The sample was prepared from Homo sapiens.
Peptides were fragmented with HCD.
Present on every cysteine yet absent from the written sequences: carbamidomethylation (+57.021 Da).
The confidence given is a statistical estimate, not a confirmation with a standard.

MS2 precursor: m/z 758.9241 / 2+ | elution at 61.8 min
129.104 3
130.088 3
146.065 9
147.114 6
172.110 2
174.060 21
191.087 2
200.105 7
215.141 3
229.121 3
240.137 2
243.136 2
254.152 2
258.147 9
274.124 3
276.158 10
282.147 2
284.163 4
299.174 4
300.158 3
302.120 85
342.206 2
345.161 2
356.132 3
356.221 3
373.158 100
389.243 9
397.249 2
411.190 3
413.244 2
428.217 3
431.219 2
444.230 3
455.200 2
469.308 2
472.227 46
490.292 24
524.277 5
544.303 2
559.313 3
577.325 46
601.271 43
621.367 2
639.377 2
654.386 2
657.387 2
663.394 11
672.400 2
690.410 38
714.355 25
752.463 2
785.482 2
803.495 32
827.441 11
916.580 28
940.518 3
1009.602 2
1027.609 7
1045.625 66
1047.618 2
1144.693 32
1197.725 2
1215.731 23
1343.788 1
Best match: [Acetyl]-MQAVELLLSTLEK - 0.99
Mods: acetylation on the N-terminus; Monoisotopic mass: 1515.8218 Da; Precursor mass error: +7.8 ppm; Backbone bonds with an ion: 12 of 12; Source protein: Interferon-induced helicase C domain-containing protein 1 (IFIH1, Q9BYX4); Species: Homo sapiens; Observed mass: 1515.834 Da
Peak identities:
* 373.158 = b3
* 302.120 = b2
* 1045.625 = y9
* 472.227 = b4
* 577.325 = y5
* 601.271 = b5
* 690.410 = y6
* 803.495 = y7
* 1144.693 = y10
* 916.580 = y8
* 714.355 = b6
* 490.292 = y4
* 1215.731 = y11
* 174.060 = b1
* 827.441 = b7
* 663.394 = y12-H2O++
* 276.158 = y2
* 389.243 = y3
* 258.147 = y2-H2O
* 146.065 = a1
* 200.105 = int. QA
* 1027.609 = y9-H2O
* 147.114 = y1
* 299.174 = int. QAV
* 428.217 = int. QAVE
* 356.221 = int. ELL
* 229.121 = int. VE
* 130.088 = y1-NH3
* 215.141 = int. TL
* 444.230 = a4
* 300.158 = int. AVE
* 559.313 = y5-H2O
* 129.104 = y1-H2O
* 356.132 = b3-NH3
* 940.518 = b8
* 274.124 = a2
* 172.110 = int. QA-CO
* 342.206 = int. VEL
* 431.219 = int. STLE
* 243.136 = int. EL
* 282.147 = int. AVE-H2O
* 469.308 = int. ELLL
* 345.161 = a3
* 672.400 = y12++
* 1197.725 = y11-H2O
* 455.200 = b4-NH3
* 413.244 = int. AVEL
* 785.482 = y7-H2O
* 1343.788 = y12